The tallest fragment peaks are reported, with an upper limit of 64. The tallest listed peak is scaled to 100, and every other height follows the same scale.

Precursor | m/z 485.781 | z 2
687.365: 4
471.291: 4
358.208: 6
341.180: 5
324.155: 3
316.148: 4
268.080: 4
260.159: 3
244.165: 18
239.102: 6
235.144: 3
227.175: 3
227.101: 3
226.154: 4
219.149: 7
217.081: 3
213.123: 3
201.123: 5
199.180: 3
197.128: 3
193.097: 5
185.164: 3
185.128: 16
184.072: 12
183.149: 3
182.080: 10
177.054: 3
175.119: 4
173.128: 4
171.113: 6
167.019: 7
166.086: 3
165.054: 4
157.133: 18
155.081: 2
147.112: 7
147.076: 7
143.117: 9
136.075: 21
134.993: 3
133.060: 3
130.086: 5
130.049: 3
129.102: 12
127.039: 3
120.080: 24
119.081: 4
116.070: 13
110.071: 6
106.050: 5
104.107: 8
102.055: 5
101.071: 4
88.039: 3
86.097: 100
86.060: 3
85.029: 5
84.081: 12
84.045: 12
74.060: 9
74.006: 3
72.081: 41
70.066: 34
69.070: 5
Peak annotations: y(1) +K (147.112); y(2) +P (244.165); y(3) +N (358.208); y(4) +I (471.291); y(6) +TD (687.365); b(2) +IA (185.128); y(1)-H2O (129.102); y(1)-NH3 (130.086); y(2)-H2O (226.154); y(3)-NH3 (341.180); a(2) (157.133); internal-AV-CO (143.117); internal-AV (171.113); internal-VT-CO (173.128); internal-VT (201.123); internal-TD (217.081); internal-VTD (316.148); imm(P) (70.066); imm(V) (72.081); imm(T) (74.060); imm(K-NH3) (84.081); imm(L/I) (86.097); imm(D) (88.039)
What it could be: {"IAVTDINPK": "fairly confident"}
Intensity explained: 58% | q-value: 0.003 | Peptide ends: one end was not made by the enzyme | Stretches of unproven order: I1-A2, T4-D5

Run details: The sample comes from Aspergillus niger. Sample conditions: extract: tryptic peptides. Proteolysis was carried out with trypsin. The mass spectrometer was Q Exactive.